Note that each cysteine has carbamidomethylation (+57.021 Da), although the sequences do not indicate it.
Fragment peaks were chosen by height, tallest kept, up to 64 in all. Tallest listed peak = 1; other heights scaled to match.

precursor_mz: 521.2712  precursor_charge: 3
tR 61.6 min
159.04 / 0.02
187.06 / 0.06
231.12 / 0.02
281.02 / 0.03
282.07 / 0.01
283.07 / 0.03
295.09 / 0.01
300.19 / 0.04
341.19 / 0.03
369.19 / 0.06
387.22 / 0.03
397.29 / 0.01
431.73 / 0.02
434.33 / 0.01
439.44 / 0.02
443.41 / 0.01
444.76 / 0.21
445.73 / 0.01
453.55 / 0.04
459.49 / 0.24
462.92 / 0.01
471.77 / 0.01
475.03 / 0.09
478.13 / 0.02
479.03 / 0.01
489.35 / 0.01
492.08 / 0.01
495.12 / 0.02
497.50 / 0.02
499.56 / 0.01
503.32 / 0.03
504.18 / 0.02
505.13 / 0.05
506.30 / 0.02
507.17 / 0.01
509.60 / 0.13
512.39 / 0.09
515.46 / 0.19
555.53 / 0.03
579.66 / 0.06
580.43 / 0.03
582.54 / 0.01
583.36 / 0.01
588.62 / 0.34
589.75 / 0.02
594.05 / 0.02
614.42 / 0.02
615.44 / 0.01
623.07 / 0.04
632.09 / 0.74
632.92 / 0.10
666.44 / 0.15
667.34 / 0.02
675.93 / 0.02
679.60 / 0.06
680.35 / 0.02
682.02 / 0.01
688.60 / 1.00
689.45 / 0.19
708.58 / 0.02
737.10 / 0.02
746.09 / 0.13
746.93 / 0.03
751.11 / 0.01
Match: AN(deam)LSQVADHLDHIK
Est. probability: 98%
Elemental formula: C67H108N20O23
Calculated monoisotopic mass: 1560.7896 Da
Share of listed intensity explained: 59%
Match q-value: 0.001
Source protein: Dipeptidase 1 (DPEP1, P16444)
Precursor neutral mass: 1560.792 Da
Matched peaks:
159.04 / 0.02 (none)
187.06 / 0.06 (b2+)
231.12 / 0.02 (none)
281.02 / 0.03 (none)
282.07 / 0.01 (none)
283.07 / 0.03 (none)
295.09 / 0.01 (none)
300.19 / 0.04 (b3+)
341.19 / 0.03 (none)
369.19 / 0.06 (b4-H2O+)
387.22 / 0.03 (b4+)
397.29 / 0.01 (none)
431.73 / 0.02 (none)
434.33 / 0.01 (none)
439.44 / 0.02 (y7++)
443.41 / 0.01 (none)
444.76 / 0.21 (none)
445.73 / 0.01 (none)
453.55 / 0.04 (none)
459.49 / 0.24 (y12+++)
462.92 / 0.01 (none)
471.77 / 0.01 (none)
475.03 / 0.09 (y8++)
478.13 / 0.02 (none)
479.03 / 0.01 (none)
489.35 / 0.01 (none)
492.08 / 0.01 (none)
495.12 / 0.02 (none)
497.50 / 0.02 (none)
499.56 / 0.01 (none)
503.32 / 0.03 (none)
504.18 / 0.02 (none)
505.13 / 0.05 (none)
506.30 / 0.02 (none)
507.17 / 0.01 (none)
509.60 / 0.13 (none)
512.39 / 0.09 (y4+)
515.46 / 0.19 (none)
555.53 / 0.03 (none)
579.66 / 0.06 (none)
580.43 / 0.03 (none)
582.54 / 0.01 (none)
583.36 / 0.01 (none)
588.62 / 0.34 (y10++)
589.75 / 0.02 (none)
594.05 / 0.02 (none)
614.42 / 0.02 (none)
615.44 / 0.01 (none)
623.07 / 0.04 (none)
632.09 / 0.74 (y11++)
632.92 / 0.10 (none)
666.44 / 0.15 (none)
667.34 / 0.02 (none)
675.93 / 0.02 (none)
679.60 / 0.06 (none)
680.35 / 0.02 (none)
682.02 / 0.01 (none)
688.60 / 1.00 (y12++)
689.45 / 0.19 (none)
708.58 / 0.02 (none)
737.10 / 0.02 (none)
746.09 / 0.13 (y13++)
746.93 / 0.03 (none)
751.11 / 0.01 (none)

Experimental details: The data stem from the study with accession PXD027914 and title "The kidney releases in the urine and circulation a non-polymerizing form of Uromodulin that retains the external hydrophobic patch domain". Sample origin: Homo sapiens. Recorded for this sample: method: Orbitrap Fusion Lumos, trypsin digest, CID. The enzyme used for digestion was trypsin. The method of fragmentation was CID. Fragment masses are of low resolution, good to about 0.5 m/z.